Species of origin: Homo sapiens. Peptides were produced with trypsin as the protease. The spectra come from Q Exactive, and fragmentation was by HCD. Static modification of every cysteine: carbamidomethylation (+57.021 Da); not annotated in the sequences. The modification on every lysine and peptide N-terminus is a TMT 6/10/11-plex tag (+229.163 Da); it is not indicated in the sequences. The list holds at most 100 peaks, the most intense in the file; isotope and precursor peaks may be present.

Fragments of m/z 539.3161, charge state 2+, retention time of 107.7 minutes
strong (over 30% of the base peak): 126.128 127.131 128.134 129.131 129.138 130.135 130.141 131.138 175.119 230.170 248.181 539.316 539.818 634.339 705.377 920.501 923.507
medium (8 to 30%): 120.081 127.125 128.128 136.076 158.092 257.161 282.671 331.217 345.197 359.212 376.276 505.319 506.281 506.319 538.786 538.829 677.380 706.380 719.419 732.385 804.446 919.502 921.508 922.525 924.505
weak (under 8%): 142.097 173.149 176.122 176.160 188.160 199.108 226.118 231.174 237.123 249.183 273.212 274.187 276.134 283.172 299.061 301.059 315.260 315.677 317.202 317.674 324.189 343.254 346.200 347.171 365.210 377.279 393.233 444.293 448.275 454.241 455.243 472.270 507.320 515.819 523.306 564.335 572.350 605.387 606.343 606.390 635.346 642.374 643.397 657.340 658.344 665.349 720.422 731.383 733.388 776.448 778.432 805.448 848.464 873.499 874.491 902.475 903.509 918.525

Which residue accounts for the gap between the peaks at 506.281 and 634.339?
A residue mass of 128.059, that of glutamine (Q), matches the observed gap of 128.058.

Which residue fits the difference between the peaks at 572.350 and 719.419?
They sit 147.069 apart, and that matches phenylalanine (F) (residue mass 147.068).

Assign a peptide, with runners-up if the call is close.
1. EFQAVVR (prob. 0.99)

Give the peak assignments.
mz,ion
539.316,precursor 2+
126.128,reporter
230.170,cleaved tag
175.119,y1
705.377,b4
129.131,reporter
130.135,reporter
127.131,reporter
131.138,reporter
129.138,reporter
130.141,reporter
539.818,precursor 2+ 13C
128.134,reporter
634.339,b3
128.128,reporter
127.125,reporter
804.446,b5
158.092,y1-NH3
719.419,y6
359.212,b1
706.380,b4 13C
506.281,b2
120.081,imm. F
331.217,a1
677.380,a4
257.161,y2-NH3
805.448,b5 13C
606.343,a3
635.346,b3 13C
444.293,y4
274.187,y2
176.122,y1 13C
720.422,y6 13C
347.171,internal FQA
776.448,a5
572.350,y5
231.174,cleaved tag 13C
903.509,b6

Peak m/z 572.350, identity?
m/z 572.350 is due to y5, that is, the last 5 residues (QAVVR), charge 1+.